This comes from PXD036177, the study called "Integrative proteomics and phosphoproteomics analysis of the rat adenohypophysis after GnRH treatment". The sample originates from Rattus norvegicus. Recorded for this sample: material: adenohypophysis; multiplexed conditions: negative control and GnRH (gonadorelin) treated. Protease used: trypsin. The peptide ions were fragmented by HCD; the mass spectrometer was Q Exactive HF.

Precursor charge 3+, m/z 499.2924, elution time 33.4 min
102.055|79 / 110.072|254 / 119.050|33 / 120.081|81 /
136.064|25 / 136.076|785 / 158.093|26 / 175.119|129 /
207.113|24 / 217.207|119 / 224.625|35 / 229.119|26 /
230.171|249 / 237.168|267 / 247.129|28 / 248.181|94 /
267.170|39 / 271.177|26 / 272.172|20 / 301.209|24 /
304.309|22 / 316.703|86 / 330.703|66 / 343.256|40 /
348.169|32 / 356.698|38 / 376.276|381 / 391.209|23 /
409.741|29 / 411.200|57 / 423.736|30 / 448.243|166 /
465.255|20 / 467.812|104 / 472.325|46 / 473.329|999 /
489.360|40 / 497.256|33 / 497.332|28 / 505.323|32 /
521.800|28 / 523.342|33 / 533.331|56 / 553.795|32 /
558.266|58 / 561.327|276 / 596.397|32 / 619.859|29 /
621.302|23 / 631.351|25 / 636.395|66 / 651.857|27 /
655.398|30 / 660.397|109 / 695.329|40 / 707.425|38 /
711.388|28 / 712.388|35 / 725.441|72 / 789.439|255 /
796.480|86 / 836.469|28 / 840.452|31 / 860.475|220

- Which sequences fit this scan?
  (tmt)-AM(ox)IVEAYPK(tmt)
Confidence in the match: 99%
Other contenders: none

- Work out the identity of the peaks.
  102.06 imm. E; 136.08 imm. Y; 229.12 int VE; 230.17 intact tag; 237.17 y2++; 301.21 b1; 376.28 y1; 448.24 b2; 473.33 y2; 497.33 b3-CH4SO; 533.33 a3; 561.33 b3; 596.40 b4-CH4SO; 636.40 y3; 660.40 b4; 707.43 y4; 725.44 b5-CH4SO; 789.44 b5; 796.48 b6-CH4SO; 836.47 y5; 860.48 b6

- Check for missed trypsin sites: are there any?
  It has none.

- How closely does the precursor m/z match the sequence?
  The m/z should be 499.2913 in theory, so the error is +2.1 ppm.

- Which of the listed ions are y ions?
  y1, y2, y3, y4 and y5.

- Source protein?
  Trifunctional enzyme subunit beta, mitochondrial (Hadhb, Q60587), residues 467 to 475.